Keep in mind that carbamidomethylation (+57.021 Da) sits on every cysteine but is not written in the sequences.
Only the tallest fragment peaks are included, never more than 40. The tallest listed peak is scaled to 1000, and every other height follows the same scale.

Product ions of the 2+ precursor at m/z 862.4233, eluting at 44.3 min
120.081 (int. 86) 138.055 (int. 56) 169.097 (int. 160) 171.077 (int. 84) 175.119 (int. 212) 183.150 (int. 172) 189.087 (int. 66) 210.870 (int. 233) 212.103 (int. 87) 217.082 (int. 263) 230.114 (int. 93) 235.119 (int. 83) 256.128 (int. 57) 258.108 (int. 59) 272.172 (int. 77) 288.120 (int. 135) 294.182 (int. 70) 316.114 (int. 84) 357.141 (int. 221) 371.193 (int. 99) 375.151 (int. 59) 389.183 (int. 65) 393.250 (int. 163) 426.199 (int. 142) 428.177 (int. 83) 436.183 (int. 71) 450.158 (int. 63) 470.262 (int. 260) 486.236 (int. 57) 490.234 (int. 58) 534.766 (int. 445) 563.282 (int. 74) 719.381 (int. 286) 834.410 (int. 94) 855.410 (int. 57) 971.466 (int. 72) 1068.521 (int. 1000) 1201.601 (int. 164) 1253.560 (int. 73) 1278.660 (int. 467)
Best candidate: SEASAPIPHDGNLYPR - almost certain, 99%
PTMs: none
Precursor error: -0.3 ppm
Share of listed intensity explained: 65%
Bond coverage: 10 of 15
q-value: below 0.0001
From protein: Syntenin-1 (SDCBP, O00560)
Residues: 33-48
Species: Homo sapiens
Precursor neutral mass: 1722.832 Da
Order not fixed by the main ion series: S1-E2, P6-I7, G11-Y14
Assigned peaks: 169.097 [int. AP]; 175.119 [y1]; 189.087 [a2]; 212.103 [int. ASA-H2O]; 217.082 [b2]; 230.114 [int. ASA]; 235.119 [int. PH]; 256.128 [int. SAP]; 272.172 [y2]; 288.120 [b3]; 357.141 [b4-H2O]; 375.151 [b4]; 428.177 [b5-H2O]; 486.236 [y8²⁺]; 534.766 [y9²⁺]; 719.381 [y6]; 834.410 [y7]; 971.466 [y8]; 1068.521 [y9]; 1278.660 [y11]

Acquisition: The biological material was derived from Homo sapiens. Sample details: material: brain microvessels; extract: tryptic peptides (FASP). The proteins underwent trypsin digestion. These are HCD spectra acquired on Q Exactive HF.